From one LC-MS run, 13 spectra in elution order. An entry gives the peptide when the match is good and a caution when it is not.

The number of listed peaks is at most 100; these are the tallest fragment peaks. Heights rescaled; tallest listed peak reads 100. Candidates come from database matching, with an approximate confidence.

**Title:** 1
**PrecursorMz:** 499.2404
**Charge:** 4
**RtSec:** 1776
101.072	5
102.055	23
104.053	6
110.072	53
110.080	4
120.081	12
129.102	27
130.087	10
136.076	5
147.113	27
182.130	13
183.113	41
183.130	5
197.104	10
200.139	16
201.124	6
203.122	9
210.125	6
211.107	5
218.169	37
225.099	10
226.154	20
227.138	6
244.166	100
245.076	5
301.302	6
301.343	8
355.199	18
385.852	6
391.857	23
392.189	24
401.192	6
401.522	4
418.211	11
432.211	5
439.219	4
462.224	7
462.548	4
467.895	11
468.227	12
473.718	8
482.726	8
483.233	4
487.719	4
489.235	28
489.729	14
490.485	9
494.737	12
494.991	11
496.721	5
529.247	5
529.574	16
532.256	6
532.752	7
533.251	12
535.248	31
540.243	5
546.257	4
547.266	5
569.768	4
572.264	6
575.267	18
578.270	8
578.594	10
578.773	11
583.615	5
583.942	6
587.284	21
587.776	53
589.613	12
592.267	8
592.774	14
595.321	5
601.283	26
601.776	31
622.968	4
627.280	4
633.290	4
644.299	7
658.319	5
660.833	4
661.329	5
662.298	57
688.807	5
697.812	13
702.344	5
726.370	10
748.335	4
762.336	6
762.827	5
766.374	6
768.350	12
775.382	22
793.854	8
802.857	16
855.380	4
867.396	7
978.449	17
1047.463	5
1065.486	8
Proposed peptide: QVEVRMHDSHLSSDEPK
Confidence: good
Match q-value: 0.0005
Order not shown by the fragments: Q1-V2, E3-H10, S13-E15
Annotation:
- y1, 147.113
- y2, 244.166
- y5, 575.267
- y6, 662.298
- y7, 775.382
- y15(3+), 589.613
- y1-18, 129.102
- y1-17, 130.087
- y2-18, 226.154
- y2-17, 227.138
- y3-18, 355.199
- b2-18, 210.125
- b2-17, 211.107
- b4-17, 439.219
- b5-17, 595.321
- b7-17(2+), 432.211
- b8-17, 978.449
- b8-18(2+), 489.235
- b8-17(2+), 489.729
- b9-17, 1065.486
- b9-18(2+), 532.752
- b10-18(2+), 601.283
- b10-17(2+), 601.776
- b11-17(2+), 658.319
- b14-17(2+), 802.857
- a1, 101.072
- a2, 200.139
- prec-18(4+), 494.737
- int LS-18, 183.113
- int SH-28, 197.104
- int LS, 201.124
- int SH, 225.099
- int DE, 245.076
- imm(E), 102.055
- imm(M), 104.053
- imm(H), 110.072
- prec-18(4+) isotope, 494.991

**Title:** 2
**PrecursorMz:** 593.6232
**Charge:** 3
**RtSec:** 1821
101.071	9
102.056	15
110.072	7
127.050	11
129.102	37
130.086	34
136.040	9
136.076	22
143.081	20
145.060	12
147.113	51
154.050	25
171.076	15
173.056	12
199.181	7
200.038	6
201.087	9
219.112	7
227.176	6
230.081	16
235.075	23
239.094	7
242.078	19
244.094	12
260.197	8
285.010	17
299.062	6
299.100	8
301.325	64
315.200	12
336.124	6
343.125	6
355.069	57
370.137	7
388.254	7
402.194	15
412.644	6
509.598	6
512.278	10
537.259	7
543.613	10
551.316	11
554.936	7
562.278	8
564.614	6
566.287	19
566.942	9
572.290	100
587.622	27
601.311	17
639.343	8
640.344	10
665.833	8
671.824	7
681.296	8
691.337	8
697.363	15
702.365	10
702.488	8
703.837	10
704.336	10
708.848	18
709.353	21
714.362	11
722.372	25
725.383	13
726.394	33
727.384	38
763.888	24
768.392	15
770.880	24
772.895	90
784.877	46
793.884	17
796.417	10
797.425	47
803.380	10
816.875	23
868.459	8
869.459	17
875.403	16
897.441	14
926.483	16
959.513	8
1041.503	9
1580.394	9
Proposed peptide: SM[Oxidation]TLEIREGRGCGPEK
Confidence: firm
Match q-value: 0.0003
Order not shown by the fragments: R7-E8, G9-G13, P14-E15
Annotation:
- y1, 147.113
- y8, 803.380
- y8(2+), 402.194
- y11(2+), 601.311
- y12(2+), 665.833
- y13(2+), 722.372
- y14(2+), 772.895
- y15(3+), 564.614
- b2, 235.075
- b3, 336.124
- b6, 691.337
- b13(2+), 703.837
- b15(2+), 816.875
- y1-18, 129.102
- y1-17, 130.086
- y14-18(2+), 763.888
- b2-64, 171.076
- prec-64(3+), 572.290
- prec-18(3+), 587.622
- imm(E), 102.056
- b13(2+) isotope, 704.336
Probable second peptide in the scan: GSDGAASSYQLK (2+), giving b2 145.060, y2 260.197, y3 388.254, y4 551.316, y6 725.383, y7 796.417

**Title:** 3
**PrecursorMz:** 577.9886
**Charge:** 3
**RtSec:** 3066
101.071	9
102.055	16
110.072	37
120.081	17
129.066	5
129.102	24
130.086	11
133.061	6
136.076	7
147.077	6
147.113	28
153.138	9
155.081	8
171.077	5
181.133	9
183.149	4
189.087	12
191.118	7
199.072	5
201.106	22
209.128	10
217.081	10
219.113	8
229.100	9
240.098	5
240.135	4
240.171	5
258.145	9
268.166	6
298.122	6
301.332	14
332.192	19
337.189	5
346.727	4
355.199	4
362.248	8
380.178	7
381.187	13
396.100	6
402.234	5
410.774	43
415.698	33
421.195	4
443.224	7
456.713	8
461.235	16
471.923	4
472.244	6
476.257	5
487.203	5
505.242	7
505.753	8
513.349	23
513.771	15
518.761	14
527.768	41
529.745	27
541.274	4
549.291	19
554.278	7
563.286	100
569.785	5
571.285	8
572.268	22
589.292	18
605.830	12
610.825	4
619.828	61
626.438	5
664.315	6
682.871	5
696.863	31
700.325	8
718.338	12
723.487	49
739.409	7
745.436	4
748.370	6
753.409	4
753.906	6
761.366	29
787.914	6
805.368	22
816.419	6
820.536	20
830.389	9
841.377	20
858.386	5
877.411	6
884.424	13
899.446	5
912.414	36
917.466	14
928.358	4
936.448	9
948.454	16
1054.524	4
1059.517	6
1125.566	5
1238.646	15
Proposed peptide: DQQRPSEAPPIPRLK
Confidence: good
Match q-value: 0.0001
Order not shown by the fragments: D1-E7, P12-L14
Annotation:
- y1, 147.113
- y4, 513.349
- y5, 626.438
- y6, 723.487
- y6(2+), 362.248
- y7, 820.536
- y7(2+), 410.774
- b7, 841.377
- b7(2+), 421.195
- b8, 912.414
- b8(2+), 456.713
- b9(2+), 505.242
- y1-18, 129.102
- y1-17, 130.086
- a8, 884.424
- imm(Q), 101.071
- imm(E), 102.055

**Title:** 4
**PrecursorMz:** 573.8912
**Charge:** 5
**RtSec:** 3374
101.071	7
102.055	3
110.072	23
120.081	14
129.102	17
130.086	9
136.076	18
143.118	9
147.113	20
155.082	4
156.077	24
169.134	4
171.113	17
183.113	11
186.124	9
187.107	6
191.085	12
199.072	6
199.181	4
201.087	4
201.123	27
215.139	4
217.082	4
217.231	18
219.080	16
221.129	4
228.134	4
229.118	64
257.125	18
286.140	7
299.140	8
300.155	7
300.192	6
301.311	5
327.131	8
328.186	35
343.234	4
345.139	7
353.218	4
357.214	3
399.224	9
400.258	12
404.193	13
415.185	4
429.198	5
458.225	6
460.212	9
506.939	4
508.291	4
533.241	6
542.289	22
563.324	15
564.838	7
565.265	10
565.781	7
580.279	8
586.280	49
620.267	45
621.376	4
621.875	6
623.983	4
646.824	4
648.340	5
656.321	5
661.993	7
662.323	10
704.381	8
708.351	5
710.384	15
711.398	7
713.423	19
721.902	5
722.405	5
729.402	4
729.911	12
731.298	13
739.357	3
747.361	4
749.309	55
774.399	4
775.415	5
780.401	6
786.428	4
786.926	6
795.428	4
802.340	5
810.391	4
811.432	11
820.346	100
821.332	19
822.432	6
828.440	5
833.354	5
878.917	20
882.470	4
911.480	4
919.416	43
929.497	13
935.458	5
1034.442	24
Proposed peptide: HSGRQLTLQHHMGSADLNATFYGPVK
Confidence: good
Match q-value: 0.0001
Order not shown by the fragments: H1-T7, L8-H11, M12-D16, P24-V25
Annotation:
- y1, 147.113
- y3, 343.234
- y4, 400.258
- y5, 563.324
- y6, 710.384
- y7, 811.432
- y8, 882.470
- b7, 780.401
- b11(2+), 648.340
- b16(2+), 878.917
- b16(3+), 586.280
- b17(2+), 935.458
- b17(3+), 623.983
- b18(3+), 661.993
- y1-18, 129.102
- y1-17, 130.086
- imm(Q), 101.071
- imm(H), 110.072
- imm(F), 120.081
- imm(Y), 136.076
- b18(3+) isotope, 662.323
Probable second peptide in the scan: LDVAESEFTH (2+), giving y1 156.077, b2 229.118, y2 257.125, b3 328.186, b4 399.224, y3 404.193, y5 620.267, y6 749.309, y7 820.346, y8 919.416, y9 1034.442

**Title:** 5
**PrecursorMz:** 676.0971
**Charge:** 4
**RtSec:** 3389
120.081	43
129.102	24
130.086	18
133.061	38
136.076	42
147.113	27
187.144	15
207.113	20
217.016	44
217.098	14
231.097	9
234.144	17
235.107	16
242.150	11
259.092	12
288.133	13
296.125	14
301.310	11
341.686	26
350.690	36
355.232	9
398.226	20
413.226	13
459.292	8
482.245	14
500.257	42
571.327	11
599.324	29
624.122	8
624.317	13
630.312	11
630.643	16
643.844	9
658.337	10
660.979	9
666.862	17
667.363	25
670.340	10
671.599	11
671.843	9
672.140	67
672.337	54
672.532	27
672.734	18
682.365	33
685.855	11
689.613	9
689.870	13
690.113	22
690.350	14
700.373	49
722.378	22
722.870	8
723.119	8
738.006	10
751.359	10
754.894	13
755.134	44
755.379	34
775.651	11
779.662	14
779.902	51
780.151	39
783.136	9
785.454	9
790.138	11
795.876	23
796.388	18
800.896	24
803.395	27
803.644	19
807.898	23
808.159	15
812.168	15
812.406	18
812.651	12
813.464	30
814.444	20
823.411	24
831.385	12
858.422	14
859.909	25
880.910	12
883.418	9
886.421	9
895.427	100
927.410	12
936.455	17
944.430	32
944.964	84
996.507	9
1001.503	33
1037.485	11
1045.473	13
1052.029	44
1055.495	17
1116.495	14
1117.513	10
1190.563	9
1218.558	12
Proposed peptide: RAGQSVTIVAQYRPEEYSRFESK
Confidence: good
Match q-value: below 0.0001
Order not shown by the fragments: R1-Q4, Y12-E21
Annotation:
- y1, 147.113
- y2, 234.144
- y12(2+), 795.876
- y13(2+), 859.909
- y14(2+), 895.427
- y15(2+), 944.964
- y15(3+), 630.312
- y16(2+), 1001.503
- y17(2+), 1052.029
- b4, 413.226
- b5, 500.257
- b6, 599.324
- b7, 700.373
- b7(2+), 350.690
- b8, 813.464
- b21(3+), 823.411
- y1-18, 129.102
- y1-17, 130.086
- y14-18(2+), 886.421
- y15-17(2+), 936.455
- b5-18, 482.245
- b7-18, 682.365
- b7-18(2+), 341.686
- b8-18(2+), 398.226
- a6, 571.327
- prec-18(4+), 671.599
- prec-17(4+), 671.843
- int EE-28, 231.097
- int EE, 259.092
- imm(F), 120.081
- imm(Y), 136.076
- y15(3+) isotope, 630.643

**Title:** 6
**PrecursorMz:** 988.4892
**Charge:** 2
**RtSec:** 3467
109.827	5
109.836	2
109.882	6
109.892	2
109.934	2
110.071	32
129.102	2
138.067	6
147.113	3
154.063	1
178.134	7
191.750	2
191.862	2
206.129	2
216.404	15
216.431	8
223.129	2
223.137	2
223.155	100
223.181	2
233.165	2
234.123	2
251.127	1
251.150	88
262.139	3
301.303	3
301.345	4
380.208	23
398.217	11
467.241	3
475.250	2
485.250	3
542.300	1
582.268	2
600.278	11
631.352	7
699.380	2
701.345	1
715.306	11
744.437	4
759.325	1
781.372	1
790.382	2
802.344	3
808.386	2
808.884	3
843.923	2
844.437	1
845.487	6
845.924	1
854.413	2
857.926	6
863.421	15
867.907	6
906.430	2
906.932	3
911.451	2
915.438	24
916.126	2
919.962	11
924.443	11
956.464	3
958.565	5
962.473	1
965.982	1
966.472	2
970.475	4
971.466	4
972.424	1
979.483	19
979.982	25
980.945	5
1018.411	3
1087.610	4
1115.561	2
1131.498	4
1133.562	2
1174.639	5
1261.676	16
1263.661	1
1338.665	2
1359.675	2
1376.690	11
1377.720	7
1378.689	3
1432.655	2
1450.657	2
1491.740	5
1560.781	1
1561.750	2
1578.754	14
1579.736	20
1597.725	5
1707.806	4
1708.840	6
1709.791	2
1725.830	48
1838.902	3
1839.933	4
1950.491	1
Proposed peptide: HIFSDDSSELTIRNVDK
Confidence: firm
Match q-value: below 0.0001
Order not shown by the fragments: none
Annotation:
- y1, 147.113
- y2, 262.139
- y4, 475.250
- y5, 631.352
- y6, 744.437
- y7, 845.487
- y8, 958.565
- y9, 1087.610
- y10, 1174.639
- y11, 1261.676
- y12, 1376.690
- y13, 1491.740
- y14, 1578.754
- y15, 1725.830
- y15(2+), 863.421
- y16, 1838.902
- y16(2+), 919.962
- b2, 251.150
- b3, 398.217
- b4, 485.250
- b5, 600.278
- b6, 715.306
- b7, 802.344
- b9, 1018.411
- b10, 1131.498
- b14(2+), 808.386
- b15(2+), 857.926
- b16(2+), 915.438
- y1-18, 129.102
- y12-17, 1359.675
- y14-17, 1561.750
- y14-17(2+), 781.372
- y15-18, 1707.806
- y15-18(2+), 854.413
- y16-17(2+), 911.451
- b3-18, 380.208
- b4-18, 467.241
- b5-18, 582.268
- b16-18(2+), 906.430
- b16-17(2+), 906.932
- a2, 223.155
- prec-18(2+), 979.483
- prec-17(2+), 979.982
- imm(H), 110.071
- b14(2+) isotope, 808.884

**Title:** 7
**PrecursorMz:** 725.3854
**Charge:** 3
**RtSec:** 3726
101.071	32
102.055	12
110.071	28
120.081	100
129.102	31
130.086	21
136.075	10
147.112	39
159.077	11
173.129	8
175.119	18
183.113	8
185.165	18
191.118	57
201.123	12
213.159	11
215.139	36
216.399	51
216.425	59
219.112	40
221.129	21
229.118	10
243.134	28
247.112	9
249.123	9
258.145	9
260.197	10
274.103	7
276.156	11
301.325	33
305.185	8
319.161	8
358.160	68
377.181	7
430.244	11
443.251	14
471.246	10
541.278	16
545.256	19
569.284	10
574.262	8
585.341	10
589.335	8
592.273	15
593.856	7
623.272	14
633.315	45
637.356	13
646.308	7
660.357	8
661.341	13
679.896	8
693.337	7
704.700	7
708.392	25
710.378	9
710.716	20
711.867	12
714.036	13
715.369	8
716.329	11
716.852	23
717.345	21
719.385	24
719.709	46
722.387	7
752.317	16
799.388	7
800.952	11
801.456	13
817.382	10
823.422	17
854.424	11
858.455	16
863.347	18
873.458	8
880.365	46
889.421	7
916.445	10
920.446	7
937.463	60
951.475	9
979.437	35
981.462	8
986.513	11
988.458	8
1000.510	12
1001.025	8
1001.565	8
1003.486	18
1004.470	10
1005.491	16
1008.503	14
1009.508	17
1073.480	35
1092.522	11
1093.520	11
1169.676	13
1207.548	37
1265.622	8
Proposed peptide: GGTSRDGGQTAPASIRLFQVR
Confidence: good
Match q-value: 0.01
Order not shown by the fragments: G1-R5, G7-Q9, T10-A11, P12-V20
Annotation:
- y1, 175.119
- y10(2+), 593.856
- y12(2+), 679.896
- y15(2+), 800.952
- y16(2+), 858.455
- b6, 574.262
- b11, 988.458
- b20(2+), 1000.510
- y10-17, 1169.676
- y10-17(2+), 585.341
- prec-18(3+), 719.385
- prec-17(3+), 719.709
- imm(Q), 101.071
- imm(F), 120.081
- y15(2+) isotope, 801.456
Probable second peptide in the scan: LEDLVQESMEEK (2+), giving y1 147.112, b2 243.134, y2 276.156, b3 358.160, b4 471.246, y5 623.272, y6 752.317, y8 979.437, y9 1092.522, y10 1207.548

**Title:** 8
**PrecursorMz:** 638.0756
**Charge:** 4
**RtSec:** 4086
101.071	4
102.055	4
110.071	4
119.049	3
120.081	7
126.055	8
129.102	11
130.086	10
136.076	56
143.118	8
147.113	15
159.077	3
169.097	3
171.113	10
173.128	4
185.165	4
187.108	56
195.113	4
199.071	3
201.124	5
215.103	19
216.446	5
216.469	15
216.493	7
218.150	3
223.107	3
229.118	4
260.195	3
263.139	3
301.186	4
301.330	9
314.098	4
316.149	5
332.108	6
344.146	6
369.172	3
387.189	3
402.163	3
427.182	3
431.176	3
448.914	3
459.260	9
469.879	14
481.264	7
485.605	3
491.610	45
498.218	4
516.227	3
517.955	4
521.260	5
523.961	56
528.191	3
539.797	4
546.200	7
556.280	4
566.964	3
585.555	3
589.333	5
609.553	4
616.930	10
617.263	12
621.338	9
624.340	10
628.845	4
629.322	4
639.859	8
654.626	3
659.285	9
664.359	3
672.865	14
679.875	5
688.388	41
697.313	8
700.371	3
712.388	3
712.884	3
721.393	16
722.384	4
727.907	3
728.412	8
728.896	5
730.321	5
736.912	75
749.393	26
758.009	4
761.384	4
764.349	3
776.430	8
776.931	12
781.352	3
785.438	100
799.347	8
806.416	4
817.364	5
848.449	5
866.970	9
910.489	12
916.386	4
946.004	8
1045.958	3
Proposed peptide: DVESDLASYPPPTVSSSLTSRGRK
Confidence: firm
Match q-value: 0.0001
Order not shown by the fragments: D1-V2, S15-R23
Annotation:
- y1, 147.113
- y10(2+), 539.797
- y11(2+), 589.333
- y12(2+), 639.859
- y13(2+), 688.388
- y13(3+), 459.260
- y14(2+), 736.912
- y14(3+), 491.610
- y15(2+), 785.438
- y15(3+), 523.961
- y16(2+), 866.970
- y17(2+), 910.489
- y18(2+), 946.004
- b2, 215.103
- b3, 344.146
- b4, 431.176
- b5, 546.200
- b6, 659.285
- b7, 730.321
- b8, 817.364
- y1-18, 129.102
- y1-17, 130.086
- y13-17(2+), 679.875
- y14-18(2+), 727.907
- y15-18(2+), 776.430
- y15-17(2+), 776.931
- b5-18, 528.191
- b8-18, 799.347
- a2, 187.108
- a3, 316.149
- int AS, 159.077
- int TV-28, 173.128
- int PP, 195.113
- int TV, 201.124
- int VE, 229.118
- int ESD-18, 314.098
- int ESD, 332.108
- int SDLA, 387.189
- imm(E), 102.055
- imm(Y), 136.076

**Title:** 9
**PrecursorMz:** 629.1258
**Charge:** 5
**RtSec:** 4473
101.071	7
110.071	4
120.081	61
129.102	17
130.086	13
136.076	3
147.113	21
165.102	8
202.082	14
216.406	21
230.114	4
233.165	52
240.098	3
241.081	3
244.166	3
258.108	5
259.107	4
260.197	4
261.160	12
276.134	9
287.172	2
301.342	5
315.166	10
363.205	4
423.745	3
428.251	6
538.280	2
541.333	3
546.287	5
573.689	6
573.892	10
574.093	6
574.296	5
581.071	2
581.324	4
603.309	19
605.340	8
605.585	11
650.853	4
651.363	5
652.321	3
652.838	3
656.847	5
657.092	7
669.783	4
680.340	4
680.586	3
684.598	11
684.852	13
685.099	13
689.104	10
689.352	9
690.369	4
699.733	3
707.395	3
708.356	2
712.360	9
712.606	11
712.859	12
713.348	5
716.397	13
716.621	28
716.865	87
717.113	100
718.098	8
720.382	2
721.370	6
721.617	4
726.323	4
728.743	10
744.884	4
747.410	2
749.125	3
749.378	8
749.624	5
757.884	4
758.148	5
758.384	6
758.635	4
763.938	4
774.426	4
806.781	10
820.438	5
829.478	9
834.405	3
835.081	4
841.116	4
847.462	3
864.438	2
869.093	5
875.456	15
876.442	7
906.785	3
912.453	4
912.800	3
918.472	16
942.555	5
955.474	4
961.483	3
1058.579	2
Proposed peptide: LFQECCPHSTDRVVLIGGKPDRVVECIK
Confidence: firm
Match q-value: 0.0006
Order not shown by the fragments: L1-F2, T10-V14, G17-K19, P20-D21, R22-E25
Annotation:
- y1, 147.113
- y2, 260.197
- y3, 363.205
- y7(2+), 423.745
- y9, 1058.579
- y12(2+), 650.853
- y13(2+), 707.395
- y14(2+), 763.938
- y19(3+), 699.733
- y20(3+), 728.743
- y21(3+), 774.426
- y22(3+), 806.781
- y23(3+), 841.116
- y24(3+), 875.456
- y25(3+), 918.472
- b2, 261.160
- b26(3+), 961.483
- y1-18, 129.102
- y1-17, 130.086
- y5-17, 574.296
- b16-18(2+), 912.453
- a2, 233.165
- imm(Q), 101.071
- imm(H), 110.071
- imm(F), 120.081
Probable second peptide in the scan: SNILLLGPTGSGK (2+), giving b2 202.082, b3 315.166, b4 428.251, b5 541.333, y6 546.287, y7 603.309, y8 716.397, y9 829.478, y10 942.555

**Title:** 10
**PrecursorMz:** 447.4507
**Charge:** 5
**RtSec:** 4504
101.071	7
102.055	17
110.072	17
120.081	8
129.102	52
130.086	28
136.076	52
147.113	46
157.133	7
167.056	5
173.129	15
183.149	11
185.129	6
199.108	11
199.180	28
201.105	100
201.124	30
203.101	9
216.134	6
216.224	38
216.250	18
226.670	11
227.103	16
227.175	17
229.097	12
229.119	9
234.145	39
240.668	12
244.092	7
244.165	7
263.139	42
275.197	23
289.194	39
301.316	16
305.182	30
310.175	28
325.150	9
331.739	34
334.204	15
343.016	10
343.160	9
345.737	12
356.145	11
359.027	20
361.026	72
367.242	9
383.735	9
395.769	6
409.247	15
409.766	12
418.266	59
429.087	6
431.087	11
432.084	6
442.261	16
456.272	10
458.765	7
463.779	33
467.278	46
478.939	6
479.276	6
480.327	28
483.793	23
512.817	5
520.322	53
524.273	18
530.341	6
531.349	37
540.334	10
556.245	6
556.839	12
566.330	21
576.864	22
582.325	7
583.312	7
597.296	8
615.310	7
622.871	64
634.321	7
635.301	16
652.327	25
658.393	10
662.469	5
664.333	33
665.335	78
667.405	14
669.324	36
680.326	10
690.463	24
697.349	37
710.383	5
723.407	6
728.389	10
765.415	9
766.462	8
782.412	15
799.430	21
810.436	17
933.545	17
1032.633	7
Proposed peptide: EDRTLIAPEELSLVHNLRK
Confidence: firm
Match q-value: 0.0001
Order not shown by the fragments: E1-L5, P8-E10, S12-L13, N16-R18
Annotation:
- y1, 147.113
- y4, 530.341
- y5, 667.405
- y5(2+), 334.204
- y6, 766.462
- y6(2+), 383.735
- y8(2+), 483.793
- y9(2+), 540.334
- y12(3+), 478.939
- b5, 615.310
- b6, 728.389
- b7, 799.430
- b11(2+), 634.321
- y1-18, 129.102
- y1-17, 130.086
- b5-18, 597.296
- b6-18, 710.383
- b7-17, 782.412
- b12-17(2+), 669.324
- a1, 102.055
- imm(H), 110.072
- y12(3+) isotope, 479.276
Probable second peptide in the scan: DLKPENLLLASK (3+), giving b2 229.119, y2 234.145, y3 305.182, y4 418.266, y5 531.349, b5 583.312, b6 697.349, b7 810.436

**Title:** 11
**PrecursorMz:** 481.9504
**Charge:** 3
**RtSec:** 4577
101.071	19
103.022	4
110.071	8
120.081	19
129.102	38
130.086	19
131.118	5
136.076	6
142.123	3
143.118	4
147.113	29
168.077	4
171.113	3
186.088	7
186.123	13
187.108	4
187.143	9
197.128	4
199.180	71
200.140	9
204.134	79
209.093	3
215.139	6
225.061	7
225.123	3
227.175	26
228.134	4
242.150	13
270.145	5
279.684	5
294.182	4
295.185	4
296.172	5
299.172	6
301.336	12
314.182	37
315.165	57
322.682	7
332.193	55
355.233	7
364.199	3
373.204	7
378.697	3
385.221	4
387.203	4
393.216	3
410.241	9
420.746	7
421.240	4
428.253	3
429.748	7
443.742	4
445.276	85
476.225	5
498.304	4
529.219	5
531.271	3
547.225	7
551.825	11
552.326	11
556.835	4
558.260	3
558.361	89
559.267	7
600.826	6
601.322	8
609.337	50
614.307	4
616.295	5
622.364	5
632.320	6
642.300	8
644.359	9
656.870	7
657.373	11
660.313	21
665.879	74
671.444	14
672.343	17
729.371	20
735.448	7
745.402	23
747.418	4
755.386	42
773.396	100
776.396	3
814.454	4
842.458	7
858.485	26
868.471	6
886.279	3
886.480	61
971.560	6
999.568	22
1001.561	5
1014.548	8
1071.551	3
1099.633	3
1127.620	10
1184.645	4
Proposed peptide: ILDRCATILLQGK
Confidence: firm
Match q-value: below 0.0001
Order not shown by the fragments: C5-T7
Annotation:
- y1, 147.113
- y2, 204.134
- y3, 332.193
- y4, 445.276
- y5, 558.361
- y5(2+), 279.684
- y6, 671.444
- y10(2+), 551.825
- y11(2+), 609.337
- y12(2+), 665.879
- b2, 227.175
- b4, 498.304
- b7, 773.396
- b7(2+), 387.203
- b8, 886.480
- b8(2+), 443.742
- b9, 999.568
- y1-18, 129.102
- y1-17, 130.086
- y2-18, 186.123
- y2-17, 187.108
- y3-18, 314.182
- y3-17, 315.165
- y4-17, 428.253
- y11-17(2+), 600.826
- y12-18(2+), 656.870
- b7-18, 755.386
- b8-18, 868.471
- a2, 199.180
- a7, 745.402
- a8, 858.485
- int QG, 186.088
- int TI-28, 187.143
- int TI-18, 197.128
- int TI, 215.139
- int LQ, 242.150
- int LQG, 299.172
- int LLQ, 355.233
- int LDR, 385.221
- imm(Q), 101.071
- y10(2+) isotope, 552.326
- y12-18(2+) isotope, 657.373

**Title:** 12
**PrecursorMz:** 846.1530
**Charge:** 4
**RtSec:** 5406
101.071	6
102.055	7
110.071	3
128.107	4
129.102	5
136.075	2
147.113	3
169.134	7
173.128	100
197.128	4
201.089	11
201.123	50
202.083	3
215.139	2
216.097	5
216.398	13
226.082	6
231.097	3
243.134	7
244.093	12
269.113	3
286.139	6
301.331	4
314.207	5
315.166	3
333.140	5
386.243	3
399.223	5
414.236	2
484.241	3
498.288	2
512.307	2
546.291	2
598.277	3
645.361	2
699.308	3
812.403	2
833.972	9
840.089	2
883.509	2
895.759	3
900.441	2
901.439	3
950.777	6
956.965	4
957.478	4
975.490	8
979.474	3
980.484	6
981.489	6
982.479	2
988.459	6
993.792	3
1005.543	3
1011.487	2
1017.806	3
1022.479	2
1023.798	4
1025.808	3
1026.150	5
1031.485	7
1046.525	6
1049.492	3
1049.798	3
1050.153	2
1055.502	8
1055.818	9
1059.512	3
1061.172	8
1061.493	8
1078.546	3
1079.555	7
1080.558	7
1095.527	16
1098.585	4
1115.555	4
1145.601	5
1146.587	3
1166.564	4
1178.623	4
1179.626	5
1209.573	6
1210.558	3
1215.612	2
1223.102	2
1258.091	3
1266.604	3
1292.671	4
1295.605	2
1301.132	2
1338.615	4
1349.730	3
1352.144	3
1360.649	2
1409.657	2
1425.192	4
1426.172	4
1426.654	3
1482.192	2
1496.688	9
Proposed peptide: TVLSNVQEELDRMTRKPDSMVTNSSTENEA
Confidence: tentative
Annotation:
- y3, 333.140
- y28(3+), 1061.172
- b2, 201.123
- b3, 314.207
- b21(2+), 1215.612
- y2-18, 201.089
- y26-18(2+), 1482.192
- b9-18, 982.479
- a2, 173.128
- int LSN, 315.166
- int VLSN, 414.236
- imm(Q), 101.071
- imm(E), 102.055

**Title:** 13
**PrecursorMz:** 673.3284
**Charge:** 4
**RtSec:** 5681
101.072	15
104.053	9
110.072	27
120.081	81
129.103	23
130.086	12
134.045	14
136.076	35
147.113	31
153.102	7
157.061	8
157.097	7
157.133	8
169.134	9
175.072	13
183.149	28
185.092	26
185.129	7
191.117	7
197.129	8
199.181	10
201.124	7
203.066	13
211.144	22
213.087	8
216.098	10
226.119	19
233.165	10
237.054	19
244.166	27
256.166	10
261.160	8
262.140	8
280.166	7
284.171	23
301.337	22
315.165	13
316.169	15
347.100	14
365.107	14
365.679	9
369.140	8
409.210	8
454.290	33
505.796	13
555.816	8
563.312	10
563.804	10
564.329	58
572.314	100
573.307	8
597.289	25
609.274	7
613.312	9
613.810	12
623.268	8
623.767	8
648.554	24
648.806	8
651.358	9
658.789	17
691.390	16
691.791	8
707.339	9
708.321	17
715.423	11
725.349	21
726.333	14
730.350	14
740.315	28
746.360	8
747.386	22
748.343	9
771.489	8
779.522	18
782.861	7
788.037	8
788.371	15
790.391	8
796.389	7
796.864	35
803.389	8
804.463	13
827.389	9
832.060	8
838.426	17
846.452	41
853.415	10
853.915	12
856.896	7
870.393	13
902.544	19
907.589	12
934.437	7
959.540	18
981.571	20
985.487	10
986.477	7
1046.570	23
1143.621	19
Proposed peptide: IPPDCTTELNHHAYLFLQSTFDK
Confidence: good
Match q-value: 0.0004
Order not shown by the fragments: I1-P2, P3-Y14, S19-T20
Annotation:
- y1, 147.113
- y2, 262.140
- y3, 409.210
- y5, 597.289
- y6, 725.349
- y7, 838.426
- y8, 985.487
- y21(3+), 827.389
- b2, 211.144
- b14(2+), 796.864
- b15(2+), 853.415
- y1-18, 129.103
- y1-17, 130.086
- y6-18, 707.339
- y6-17, 708.321
- b6-18, 609.274
- a2, 183.149
- imm(Q), 101.072
- imm(H), 110.072
- imm(F), 120.081
- imm(Y), 136.076
- b15(2+) isotope, 853.915

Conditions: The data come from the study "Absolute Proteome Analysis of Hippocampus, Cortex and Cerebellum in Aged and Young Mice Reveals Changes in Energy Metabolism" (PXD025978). Sample from Mus musculus. Recorded for this sample: strain: C57BL/10J; extract: SDS lysate, MED FASP LysC and trypsin digest. Proteolysis was carried out with trypsin. Spectra were acquired by HCD fragmentation; the instrument was Q Exactive HF.